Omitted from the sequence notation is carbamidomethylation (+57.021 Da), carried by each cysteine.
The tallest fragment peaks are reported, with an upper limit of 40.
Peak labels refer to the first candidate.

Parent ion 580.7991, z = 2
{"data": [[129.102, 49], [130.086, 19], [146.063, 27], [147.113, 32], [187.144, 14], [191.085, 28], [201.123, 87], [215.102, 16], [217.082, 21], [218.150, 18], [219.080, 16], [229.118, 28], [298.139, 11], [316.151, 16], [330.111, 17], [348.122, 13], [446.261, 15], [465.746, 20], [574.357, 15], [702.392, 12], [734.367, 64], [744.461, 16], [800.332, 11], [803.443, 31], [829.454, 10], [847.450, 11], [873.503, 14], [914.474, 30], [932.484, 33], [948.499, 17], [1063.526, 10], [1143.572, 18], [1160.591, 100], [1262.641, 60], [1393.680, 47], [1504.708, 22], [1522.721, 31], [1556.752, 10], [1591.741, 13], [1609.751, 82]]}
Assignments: y1-H2O 129.102, y1-NH3 130.086, y1 147.113, a2 201.123, b2 229.118, y6 702.392, y7 803.443, y8-H2O 914.474, y8 932.484, parent 1160.591
Leading candidate: DLETAHYALK
Match probability: 85%
Could also be: other (15%)
Calculated monoisotopic mass: 1159.5873 Da; Share of listed intensity explained: 38%; Bond coverage: 4 of 9; Observed mass: 1159.584 Da; Residues the ladder does not order: D1-L2, A5-L9

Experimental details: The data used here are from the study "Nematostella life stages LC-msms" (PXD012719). Source species: Nematostella vectensis. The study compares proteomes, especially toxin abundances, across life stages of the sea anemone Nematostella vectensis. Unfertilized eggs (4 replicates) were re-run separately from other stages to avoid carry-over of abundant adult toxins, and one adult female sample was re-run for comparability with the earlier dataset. Protein digestion was performed with trypsin. MS instrument: Q Exactive. These are deconvoluted peaks, so an ion of higher charge, the precursor included, can appear at its 1+ m/z.